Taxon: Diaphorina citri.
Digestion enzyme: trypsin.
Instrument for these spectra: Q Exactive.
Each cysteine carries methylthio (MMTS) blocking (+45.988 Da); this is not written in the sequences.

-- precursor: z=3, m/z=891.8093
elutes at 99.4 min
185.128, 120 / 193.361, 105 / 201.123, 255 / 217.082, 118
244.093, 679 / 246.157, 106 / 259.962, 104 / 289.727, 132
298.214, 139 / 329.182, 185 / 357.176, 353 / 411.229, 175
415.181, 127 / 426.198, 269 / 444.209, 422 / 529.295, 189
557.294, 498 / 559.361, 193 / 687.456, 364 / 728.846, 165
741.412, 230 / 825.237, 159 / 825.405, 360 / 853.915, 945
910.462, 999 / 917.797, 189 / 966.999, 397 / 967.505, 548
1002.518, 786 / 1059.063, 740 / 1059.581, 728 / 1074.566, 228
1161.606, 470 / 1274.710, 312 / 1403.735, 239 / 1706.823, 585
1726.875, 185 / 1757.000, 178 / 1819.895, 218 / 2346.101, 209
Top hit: SLQDIIAILGMDELSE(me)EDKLTVAR
Match confidence: less likely, 35%
Other possibilities: SLQDIIAILGMDELSEE(me)DKLTVAR, less likely, 35%; SLQDIIAILGMDELSEED(me)KLTVAR, less likely, 15%
Source protein: ATP synthase subunit beta (LOC103512041, A0A3Q0J398) | Taxon: Diaphorina citri | Measured neutral mass: 2672.406 Da
Explained peaks under the best match:
- 185.13: int. IA
- 201.12: b2
- 244.09: int. QD
- 246.16: y2
- 298.21: int. IIA
- 329.18: b3
- 357.18: int. LQD
- 426.20: b4-H2O
- 444.21: b4
- 529.30: a5
- 557.29: b5
- 559.36: y5
- 687.46: y6
- 741.41: b7
- 825.41: y14²⁺
- 853.92: y15²⁺
- 910.46: y16²⁺
- 967.00: y17²⁺
- 967.51: y17²⁺+i
- 1002.52: y18²⁺
- 1059.06: y19²⁺
- 1074.57: y9
- 1161.61: y10
- 1274.71: y11
- 1403.74: y12
- 1706.82: y15
- 1819.90: y16